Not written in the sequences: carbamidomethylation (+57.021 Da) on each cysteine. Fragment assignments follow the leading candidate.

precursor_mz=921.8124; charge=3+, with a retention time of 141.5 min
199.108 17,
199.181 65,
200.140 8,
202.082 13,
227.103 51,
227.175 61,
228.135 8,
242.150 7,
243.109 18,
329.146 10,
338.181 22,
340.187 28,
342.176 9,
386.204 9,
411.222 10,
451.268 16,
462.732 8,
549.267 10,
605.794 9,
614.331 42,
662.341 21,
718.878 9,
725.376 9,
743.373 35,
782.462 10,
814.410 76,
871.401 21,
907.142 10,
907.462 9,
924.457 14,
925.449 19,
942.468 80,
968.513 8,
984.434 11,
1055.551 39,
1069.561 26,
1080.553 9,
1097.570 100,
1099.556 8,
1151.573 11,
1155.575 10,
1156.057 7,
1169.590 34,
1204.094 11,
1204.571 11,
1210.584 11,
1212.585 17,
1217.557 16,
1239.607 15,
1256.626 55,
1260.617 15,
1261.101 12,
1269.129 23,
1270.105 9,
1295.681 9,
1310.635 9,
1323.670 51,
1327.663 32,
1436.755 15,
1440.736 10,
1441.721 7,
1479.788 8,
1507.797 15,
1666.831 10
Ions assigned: 338.18 y2 +YR, 451.27 y3 +L, 614.33 y4 +Y, 743.37 y5 +E, 814.41 y6 +A, 942.47 y7 +Q, 1055.55 y8 +L, 1169.59 y9 +N, 1256.63 y10 +S, 1327.66 y11 +A, 1440.74 y12 +L, 1666.83 y14 +PE, 1155.58 y19++, 1212.59 y20++ +N, 1269.13 y21++ +L, 227.18 b2 +LL, 782.46 b7, 968.51 b8 +W, 1097.57 b9 +E, 1323.67 b11 +PE, 662.34 b11++, 1436.76 b12 +L, 718.88 b12++, 1507.80 b13 +A, 725.38 y5-H2O, 924.46 y7-H2O, 925.45 y7-NH3, 462.73 y7-H2O++, 1151.57 y9-H2O, 1239.61 y10-NH3, 1310.64 y11-NH3, 1260.62 y21-NH3++, 1080.55 b9-NH3, 199.18 a2, 1295.68 a11, 1479.79 a13, 199.11 internal EP-CO, 200.14 internal LN-CO, 202.08 internal SN, 227.10 internal EP, 228.14 internal LN, 242.15 internal LQ, 329.15 internal QAE, 340.19 internal PEL, 386.20 internal LASN, 411.22 internal PELA
Peptide call: LLLNGDRWEPELASNLQAEYLYR
Reliability: firm, 99%
Chemical formula: C125H191N33O38
Error: +4.6 ppm
Explained intensity: 84%
Backbone bonds with an ion: 17 of 22
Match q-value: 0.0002
Protein: Probable NADH dehydrogenase [ubiquinone] iron-sulfur protein 8, mitochondrial (ndus-8, Q22619)
Precursor neutral mass: 2762.415 Da
Order taken from the database: G5-R7, P10-E11, Y22-R23

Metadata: Species listed for the study: Caenorhabditis elegans and Homo sapiens. The protease here was trypsin. Which instrument and fragmentation? Q Exactive HF and HCD.